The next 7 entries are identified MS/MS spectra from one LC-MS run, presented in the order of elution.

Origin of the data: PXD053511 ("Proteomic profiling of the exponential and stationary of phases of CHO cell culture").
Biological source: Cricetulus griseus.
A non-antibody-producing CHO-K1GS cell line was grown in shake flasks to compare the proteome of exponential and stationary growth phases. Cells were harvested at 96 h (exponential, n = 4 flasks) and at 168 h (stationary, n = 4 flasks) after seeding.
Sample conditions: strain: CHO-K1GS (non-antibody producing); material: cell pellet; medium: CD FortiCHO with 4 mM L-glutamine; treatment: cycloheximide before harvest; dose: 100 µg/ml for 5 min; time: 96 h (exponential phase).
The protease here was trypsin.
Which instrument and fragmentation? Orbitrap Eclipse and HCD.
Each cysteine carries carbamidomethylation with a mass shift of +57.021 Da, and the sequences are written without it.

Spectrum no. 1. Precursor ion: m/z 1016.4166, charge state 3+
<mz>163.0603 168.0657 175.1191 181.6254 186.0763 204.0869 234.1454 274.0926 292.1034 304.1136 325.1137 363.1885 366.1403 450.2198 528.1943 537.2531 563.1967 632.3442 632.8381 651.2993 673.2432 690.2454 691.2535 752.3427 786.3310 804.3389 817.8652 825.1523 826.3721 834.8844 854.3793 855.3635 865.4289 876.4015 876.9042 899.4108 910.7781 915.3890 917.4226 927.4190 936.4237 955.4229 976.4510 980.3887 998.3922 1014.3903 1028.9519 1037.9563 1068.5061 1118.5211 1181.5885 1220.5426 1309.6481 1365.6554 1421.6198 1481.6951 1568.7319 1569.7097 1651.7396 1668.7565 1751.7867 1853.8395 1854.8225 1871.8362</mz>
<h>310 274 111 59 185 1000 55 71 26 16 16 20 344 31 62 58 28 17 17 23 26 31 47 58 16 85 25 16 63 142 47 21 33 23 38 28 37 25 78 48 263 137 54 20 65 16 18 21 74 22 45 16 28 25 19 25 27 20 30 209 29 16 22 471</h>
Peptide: TSDSGDQLITNSSESK, glycosylated (about 1378 Da of glycan, composition uncertain) - 0.90
Fragment matches: 168.0657 -> oxonium HexNAc-2H2O, 186.0763 -> oxonium HexNAc-H2O, 204.0869 -> oxonium HexNAc, 234.1454 -> y2, 304.1136 -> b3, 363.1885 -> y3, 366.1403 -> oxonium HexHexNAc, 450.2198 -> y4, 528.1943 -> oxonium Hex2HexNAc, 537.2531 -> y5, 563.1967 -> b6, 651.2993 -> y6, 673.2432 -> b7-H2O, 691.2535 -> b7, 752.3427 -> y7, 786.3310 -> b8-H2O, 804.3389 -> b8, 834.8844 -> Y0²⁺, 865.4289 -> y8, 899.4108 -> b9-H2O, 917.4226 -> b9, 936.4237 -> Y1²⁺, 1037.9563 -> Y2²⁺, 1365.6554 -> y13, 1668.7565 -> Y0, 1871.8362 -> Y1

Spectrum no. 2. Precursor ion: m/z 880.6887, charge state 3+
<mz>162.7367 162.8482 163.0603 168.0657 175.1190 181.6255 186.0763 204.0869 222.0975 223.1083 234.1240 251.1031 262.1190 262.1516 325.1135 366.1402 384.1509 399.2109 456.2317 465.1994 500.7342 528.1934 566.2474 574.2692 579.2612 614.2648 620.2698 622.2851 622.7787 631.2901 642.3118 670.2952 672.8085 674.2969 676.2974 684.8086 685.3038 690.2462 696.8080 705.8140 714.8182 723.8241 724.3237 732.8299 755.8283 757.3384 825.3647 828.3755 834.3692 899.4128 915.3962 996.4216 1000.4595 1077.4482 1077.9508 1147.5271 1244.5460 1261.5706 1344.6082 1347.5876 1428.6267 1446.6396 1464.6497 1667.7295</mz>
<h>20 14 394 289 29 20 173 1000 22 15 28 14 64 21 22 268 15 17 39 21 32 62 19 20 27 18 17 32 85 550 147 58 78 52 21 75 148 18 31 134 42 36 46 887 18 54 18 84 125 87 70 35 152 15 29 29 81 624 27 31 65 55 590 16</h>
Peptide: N[+1378.4757]FTAADWGHSR - 0.90
Fragment matches: 168.0657 -> oxonium HexNAc-2H2O, 175.1190 -> y1, 186.0763 -> oxonium HexNAc-H2O, 204.0869 -> oxonium HexNAc, 234.1240 -> a2, 262.1190 -> b2, 262.1516 -> y2, 366.1402 -> oxonium HexHexNAc, 399.2109 -> y3, 456.2317 -> y4, 500.7342 -> y9²⁺, 528.1934 -> oxonium Hex2HexNAc, 574.2692 -> y10²⁺, 620.2698 -> b6, 631.2901 -> Y0²⁺, 642.3118 -> y5, 732.8299 -> Y1²⁺, 757.3384 -> y6, 828.3755 -> y7, 834.3692 -> Y2²⁺, 899.4128 -> y8, 915.3962 -> Y3²⁺, 996.4216 -> Y4²⁺, 1000.4595 -> y9, 1077.4482 -> Y5²⁺, 1077.9508 -> Y5²⁺ 13C, 1147.5271 -> y10, 1261.5706 -> Y0, 1464.6497 -> Y1, 1667.7295 -> Y2

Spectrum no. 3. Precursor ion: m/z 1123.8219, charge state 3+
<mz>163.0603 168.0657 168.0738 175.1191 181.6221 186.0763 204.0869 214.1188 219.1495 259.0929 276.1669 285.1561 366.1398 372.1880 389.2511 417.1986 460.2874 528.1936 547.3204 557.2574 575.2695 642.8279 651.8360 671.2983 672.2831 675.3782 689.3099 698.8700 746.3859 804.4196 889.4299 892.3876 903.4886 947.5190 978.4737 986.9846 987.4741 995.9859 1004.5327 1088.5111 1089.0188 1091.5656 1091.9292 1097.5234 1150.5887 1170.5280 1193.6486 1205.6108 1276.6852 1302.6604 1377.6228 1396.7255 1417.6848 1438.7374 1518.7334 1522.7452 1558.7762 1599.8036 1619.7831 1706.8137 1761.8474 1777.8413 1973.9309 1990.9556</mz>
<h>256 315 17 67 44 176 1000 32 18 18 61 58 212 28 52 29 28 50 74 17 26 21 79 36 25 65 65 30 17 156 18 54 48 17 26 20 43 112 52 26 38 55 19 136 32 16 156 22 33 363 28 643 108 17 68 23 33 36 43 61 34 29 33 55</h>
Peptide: VNASTTDPNSTVEQSALTR plus an N-glycan of composition HexNAc2Hex6 (+1378.476 Da), site not determined - 0.90
Fragment matches: 168.0657 -> oxonium HexNAc-2H2O, 175.1191 -> y1, 186.0763 -> oxonium HexNAc-H2O, 204.0869 -> oxonium HexNAc, 214.1188 -> b2, 276.1669 -> y2, 285.1561 -> b3, 366.1398 -> oxonium HexHexNAc, 372.1880 -> b4, 389.2511 -> y3, 417.1986 -> internal STVE, 460.2874 -> y4, 528.1936 -> oxonium Hex2HexNAc, 547.3204 -> y5, 557.2574 -> b6-NH3, 642.8279 -> y12-H2O²⁺, 651.8360 -> y12²⁺, 671.2983 -> b7-H2O, 672.2831 -> b7-NH3, 675.3782 -> y6, 689.3099 -> b7, 804.4196 -> y7, 889.4299 -> y17²⁺, 903.4886 -> y8, 995.9859 -> Y0²⁺, 1004.5327 -> y9, 1091.5656 -> y10, 1097.5234 -> Y1²⁺, 1170.5280 -> b12-NH3, 1205.6108 -> y11, 1302.6604 -> y12, 1417.6848 -> y13, 1518.7334 -> y14, 1619.7831 -> y15, 1706.8137 -> y16, 1777.8413 -> y17, 1990.9556 -> Y0

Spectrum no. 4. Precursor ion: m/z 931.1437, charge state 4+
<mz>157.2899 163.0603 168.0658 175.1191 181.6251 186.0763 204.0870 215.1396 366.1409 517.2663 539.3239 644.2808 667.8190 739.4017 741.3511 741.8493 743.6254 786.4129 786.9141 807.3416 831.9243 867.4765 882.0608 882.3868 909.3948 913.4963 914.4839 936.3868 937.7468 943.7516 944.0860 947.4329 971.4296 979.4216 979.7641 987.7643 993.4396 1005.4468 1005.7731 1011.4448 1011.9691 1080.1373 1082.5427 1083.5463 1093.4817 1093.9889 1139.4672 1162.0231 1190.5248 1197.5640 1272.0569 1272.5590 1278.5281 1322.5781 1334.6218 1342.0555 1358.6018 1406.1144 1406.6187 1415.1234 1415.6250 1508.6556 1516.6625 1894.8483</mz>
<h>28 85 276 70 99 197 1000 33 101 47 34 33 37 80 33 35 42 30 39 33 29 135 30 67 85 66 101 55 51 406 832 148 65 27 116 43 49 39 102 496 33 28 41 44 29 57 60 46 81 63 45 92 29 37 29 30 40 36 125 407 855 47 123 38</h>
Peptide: N[+892.3172]ATYGHYEPGEEFHDVEDAETYKK - 0.90
Fragment matches: 168.0658 -> oxonium HexNAc-2H2O, 186.0763 -> oxonium HexNAc-H2O, 204.0870 -> oxonium HexNAc, 366.1409 -> oxonium HexHexNAc, 539.3239 -> y4, 644.2808 -> b6, 667.8190 -> y11²⁺, 739.4017 -> y6, 741.3511 -> y12²⁺, 741.8493 -> y12²⁺ 13C, 807.3416 -> b7, 882.0608 -> y22³⁺, 936.3868 -> b8, 943.7516 -> Y0³⁺, 944.0860 -> Y0³⁺ 13C, 947.4329 -> y16²⁺, 979.4216 -> b17-H2O²⁺, 1011.4448 -> Y1³⁺, 1011.9691 -> y17²⁺, 1082.5427 -> y9, 1083.5463 -> y9 13C, 1093.4817 -> y18²⁺, 1093.9889 -> y18²⁺ 13C, 1162.0231 -> y19²⁺, 1190.5248 -> y20²⁺, 1197.5640 -> y10, 1272.0569 -> y21²⁺, 1272.5590 -> y21²⁺ 13C, 1322.5781 -> y22²⁺, 1334.6218 -> y11, 1342.0555 -> b23²⁺, 1415.1234 -> Y0²⁺, 1415.6250 -> Y0²⁺ 13C, 1516.6625 -> Y1²⁺

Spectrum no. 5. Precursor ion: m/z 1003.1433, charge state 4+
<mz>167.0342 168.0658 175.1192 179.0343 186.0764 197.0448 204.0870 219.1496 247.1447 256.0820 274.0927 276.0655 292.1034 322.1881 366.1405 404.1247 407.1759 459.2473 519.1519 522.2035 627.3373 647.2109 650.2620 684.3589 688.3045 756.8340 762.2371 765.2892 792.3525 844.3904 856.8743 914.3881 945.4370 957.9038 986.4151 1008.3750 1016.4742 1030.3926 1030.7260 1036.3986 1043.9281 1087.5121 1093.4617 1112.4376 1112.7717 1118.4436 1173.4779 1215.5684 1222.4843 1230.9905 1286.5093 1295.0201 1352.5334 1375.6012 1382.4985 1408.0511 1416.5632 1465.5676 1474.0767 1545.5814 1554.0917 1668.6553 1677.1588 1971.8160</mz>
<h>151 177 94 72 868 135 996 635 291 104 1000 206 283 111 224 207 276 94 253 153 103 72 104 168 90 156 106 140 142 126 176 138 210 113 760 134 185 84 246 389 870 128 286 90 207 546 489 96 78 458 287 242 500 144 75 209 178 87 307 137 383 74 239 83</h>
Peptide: FVCDQDQDCVDGSDEAHCQAATCGPAHFR with O-linked sugar of composition HexNAc1Hex1NeuAc1 (+656.228 Da) (unlocalised) - 0.90
Fragment matches: 168.0658 -> oxonium HexNAc-2H2O, 175.1192 -> y1, 186.0764 -> oxonium HexNAc-H2O, 204.0870 -> oxonium HexNAc, 219.1496 -> a2, 247.1447 -> b2, 274.0927 -> oxonium NeuAc-H2O, 276.0655 -> internal CD, 292.1034 -> oxonium NeuAc, 322.1881 -> y2, 366.1405 -> oxonium HexHexNAc, 404.1247 -> internal CDQ, 407.1759 -> b3, 459.2473 -> y3, 519.1519 -> internal CDQD, 522.2035 -> b4, 627.3373 -> y5, 650.2620 -> b5, 684.3589 -> y6, 688.3045 -> y12²⁺, 756.8340 -> y13²⁺, 765.2892 -> b6, 792.3525 -> y14²⁺, 844.3904 -> y7, 856.8743 -> y15²⁺, 914.3881 -> y16²⁺, 945.4370 -> y8, 957.9038 -> y17²⁺, 986.4151 -> y18²⁺, 1008.3750 -> b8, 1016.4742 -> y9, 1036.3986 -> y27³⁺, 1043.9281 -> y19²⁺, 1087.5121 -> y10, 1093.4617 -> y20²⁺, 1118.4436 -> Y0³⁺, 1173.4779 -> y21²⁺, 1215.5684 -> y11, 1222.4843 -> y22-NH3²⁺, 1230.9905 -> y22²⁺, 1286.5093 -> y23-NH3²⁺, 1295.0201 -> y23²⁺, 1352.5334 -> y24²⁺, 1375.6012 -> y12, 1382.4985 -> b11, 1408.0511 -> y25-NH3²⁺, 1416.5632 -> y25²⁺, 1465.5676 -> y26-NH3²⁺, 1474.0767 -> y26²⁺, 1545.5814 -> y27-NH3²⁺, 1554.0917 -> y27²⁺, 1677.1588 -> Y0²⁺, 1971.8160 -> y18

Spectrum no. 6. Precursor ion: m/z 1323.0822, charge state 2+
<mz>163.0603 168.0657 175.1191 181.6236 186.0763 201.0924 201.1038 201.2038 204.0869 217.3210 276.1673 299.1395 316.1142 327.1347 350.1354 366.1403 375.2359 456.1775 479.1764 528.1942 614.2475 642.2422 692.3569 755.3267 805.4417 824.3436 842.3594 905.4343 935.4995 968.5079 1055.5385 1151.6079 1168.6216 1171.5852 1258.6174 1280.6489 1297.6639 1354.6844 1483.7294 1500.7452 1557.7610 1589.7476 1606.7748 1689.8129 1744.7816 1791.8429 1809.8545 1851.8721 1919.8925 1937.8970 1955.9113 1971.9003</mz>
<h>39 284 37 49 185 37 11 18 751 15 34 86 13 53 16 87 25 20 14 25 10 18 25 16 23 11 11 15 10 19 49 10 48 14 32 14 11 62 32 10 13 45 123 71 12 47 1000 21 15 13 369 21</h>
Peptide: YYEGELSYLN[+1038.3751]VTR - 0.90
Fragment matches: 168.0657 -> oxonium HexNAc-2H2O, 175.1191 -> y1, 186.0763 -> oxonium HexNAc-H2O, 204.0869 -> oxonium HexNAc, 276.1673 -> y2, 299.1395 -> a2, 316.1142 -> internal EGE, 327.1347 -> b2, 350.1354 -> internal YEG, 366.1403 -> oxonium HexHexNAc, 375.2359 -> y3, 456.1775 -> b3, 479.1764 -> internal YEGE, 528.1942 -> oxonium Hex2HexNAc, 614.2475 -> a5, 642.2422 -> b5, 755.3267 -> b6, 824.3436 -> b7-H2O, 842.3594 -> b7, 905.4343 -> Y1²⁺, 1151.6079 -> y10, 1280.6489 -> y11, 1606.7748 -> Y0, 1809.8545 -> Y1, 1955.9113 -> Y1+Fuc

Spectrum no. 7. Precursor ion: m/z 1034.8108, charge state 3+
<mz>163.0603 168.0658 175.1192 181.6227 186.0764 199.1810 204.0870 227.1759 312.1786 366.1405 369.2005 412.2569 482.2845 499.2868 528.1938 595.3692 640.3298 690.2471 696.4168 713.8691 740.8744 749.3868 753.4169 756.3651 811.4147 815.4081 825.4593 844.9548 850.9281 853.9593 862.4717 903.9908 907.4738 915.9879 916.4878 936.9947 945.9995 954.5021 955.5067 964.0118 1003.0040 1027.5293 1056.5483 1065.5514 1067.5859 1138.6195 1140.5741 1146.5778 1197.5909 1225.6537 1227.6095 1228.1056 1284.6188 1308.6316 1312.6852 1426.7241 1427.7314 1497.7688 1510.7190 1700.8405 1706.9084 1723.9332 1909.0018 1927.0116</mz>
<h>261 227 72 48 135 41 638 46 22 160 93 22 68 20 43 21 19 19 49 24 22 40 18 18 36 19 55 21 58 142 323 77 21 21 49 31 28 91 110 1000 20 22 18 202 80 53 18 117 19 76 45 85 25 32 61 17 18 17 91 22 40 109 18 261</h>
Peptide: LLAN[+1378.4757]SSALEETILGHR - 0.90
Fragment matches: 168.0658 -> oxonium HexNAc-2H2O, 175.1192 -> y1, 186.0764 -> oxonium HexNAc-H2O, 199.1810 -> a2, 204.0870 -> oxonium HexNAc, 227.1759 -> b2, 312.1786 -> y2, 366.1405 -> oxonium HexHexNAc, 369.2005 -> y3, 412.2569 -> b4, 482.2845 -> y4, 499.2868 -> b5, 528.1938 -> oxonium Hex2HexNAc, 595.3692 -> y5, 640.3298 -> b7-NH3, 696.4168 -> y6, 713.8691 -> y13²⁺, 740.8744 -> y14-NH3²⁺, 749.3868 -> y14²⁺, 753.4169 -> b8-NH3, 825.4593 -> y7, 862.4717 -> Y0²⁺, 954.5021 -> y8, 964.0118 -> Y1²⁺, 1065.5514 -> Y2²⁺, 1067.5859 -> y9, 1138.6195 -> y10, 1146.5778 -> Y3²⁺, 1225.6537 -> y11, 1227.6095 -> Y4²⁺, 1228.1056 -> Y4²⁺ 13C, 1308.6316 -> Y5²⁺, 1312.6852 -> y12, 1426.7241 -> y13, 1427.7314 -> y13 13C, 1497.7688 -> y14, 1723.9332 -> Y0, 1927.0116 -> Y1